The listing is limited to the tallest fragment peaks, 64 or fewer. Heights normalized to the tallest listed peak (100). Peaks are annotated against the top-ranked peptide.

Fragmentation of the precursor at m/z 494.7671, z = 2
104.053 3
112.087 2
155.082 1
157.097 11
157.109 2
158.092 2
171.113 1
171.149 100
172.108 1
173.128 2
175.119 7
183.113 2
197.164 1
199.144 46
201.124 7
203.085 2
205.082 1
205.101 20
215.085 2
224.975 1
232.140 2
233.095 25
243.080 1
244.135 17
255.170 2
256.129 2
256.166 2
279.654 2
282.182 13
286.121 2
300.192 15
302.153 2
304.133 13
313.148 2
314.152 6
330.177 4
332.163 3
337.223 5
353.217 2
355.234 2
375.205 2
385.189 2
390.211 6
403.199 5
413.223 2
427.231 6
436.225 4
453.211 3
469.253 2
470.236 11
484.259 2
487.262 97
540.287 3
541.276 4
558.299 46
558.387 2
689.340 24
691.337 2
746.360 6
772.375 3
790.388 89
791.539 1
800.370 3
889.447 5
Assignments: 175.12 [y1 +R] | 232.14 [y2 +G] | 390.21 [y4 +GT] | 487.26 [y5 +P] | 244.14 [y5 2+] | 558.30 [y6 +A] | 279.65 [y6 2+] | 689.34 [y7 +M] | 790.39 [y8 +T] | 199.14 [b2 +VV] | 300.19 [b3 +T] | 157.11 [y1-H2O] | 158.09 [y1-NH3] | 469.25 [y5-H2O] | 470.24 [y5-NH3] | 540.29 [y6-H2O] | 541.28 [y6-NH3] | 772.38 [y8-H2O] | 436.23 [y9-H2O 2+] | 282.18 [b3-H2O] | 413.22 [b4-H2O] | 484.26 [b5-H2O] | 171.15 [a2] | 155.08 [internal PG] | 173.13 [internal VT-CO] | 183.11 [internal VT-H2O] | 201.12 [internal VT] | 203.09 [internal MA] | 205.10 [internal TM-CO] | 215.09 [internal TM-H2O] | 233.10 [internal TM] | 256.13 [internal PGT] | 286.12 [internal TMA-H2O] | 304.13 [internal TMA] | 313.15 [internal PGTG] | 314.15 [internal VTM-H2O] | 332.16 [internal VTM] | 403.20 [internal VTMA] | 104.05 [Imm-M] | 112.09 [Imm-R-NH3]
Candidates:
- VVTMAPGTGR [almost certain]
Modifications: none
Elemental formula: C41H73N13O13S
Monoisotopic mass: 987.5172 Da
Precursor mass error: +2.5 ppm
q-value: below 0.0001

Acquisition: The sample was obtained from Chlamydomonas reinhardtii. Experimental condition: strain: 21gr (CC-1690, mt+); genotype: wild type; material: cilia. Proteins were subjected to digestion with trypsin. Spectra from Q Exactive HF, fragmentation method HCD.